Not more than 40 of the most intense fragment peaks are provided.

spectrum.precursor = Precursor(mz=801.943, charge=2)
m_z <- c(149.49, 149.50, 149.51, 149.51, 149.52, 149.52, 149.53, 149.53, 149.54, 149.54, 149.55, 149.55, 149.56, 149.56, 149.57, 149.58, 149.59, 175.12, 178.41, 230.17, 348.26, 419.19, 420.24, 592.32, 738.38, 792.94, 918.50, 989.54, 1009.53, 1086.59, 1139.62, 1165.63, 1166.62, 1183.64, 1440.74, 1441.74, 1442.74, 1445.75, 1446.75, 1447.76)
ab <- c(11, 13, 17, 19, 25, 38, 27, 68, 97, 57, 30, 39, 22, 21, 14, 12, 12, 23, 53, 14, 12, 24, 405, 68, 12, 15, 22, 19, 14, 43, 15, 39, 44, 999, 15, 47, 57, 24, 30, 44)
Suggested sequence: [TMTpro]-DPPASASQVTGIR
Confidence: 90%
Competing matches: none in contention
Molecular formula: C62[13C]7H116N18[15N]2O23
Explained intensity: 66%
Measured neutral mass: 1601.871 Da
Interpreted peaks: 175.12 [y1 +R], 918.50 [y9], 989.54 [y10 +A], 1086.59 [y11 +P], 1183.64 [y12 +P], 592.32 [y12 2+], 420.24 [b1 +[TMTpro]-D], 1165.63 [y12-H2O], 1166.62 [y12-NH3], 792.94 [precursor-H2O 2+]

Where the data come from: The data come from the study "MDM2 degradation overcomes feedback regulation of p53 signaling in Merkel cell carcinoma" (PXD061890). Biological source: Homo sapiens. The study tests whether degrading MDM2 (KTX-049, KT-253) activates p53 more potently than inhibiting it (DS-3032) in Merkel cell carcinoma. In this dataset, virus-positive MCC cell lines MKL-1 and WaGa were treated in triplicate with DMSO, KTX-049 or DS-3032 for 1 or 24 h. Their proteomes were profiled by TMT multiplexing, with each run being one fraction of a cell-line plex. Cells lysed in 8 M urea/EPPS, reduced (TCEP), alkylated (iodoacetamide), methanol-chloroform precipitated, trypsin digested, TMT labelled and fractionated; analysed on Orbitrap Fusion Lumos. The proteins had been digested by trypsin. Mass spectrometer Orbitrap Fusion Lumos, fragmentation HCD.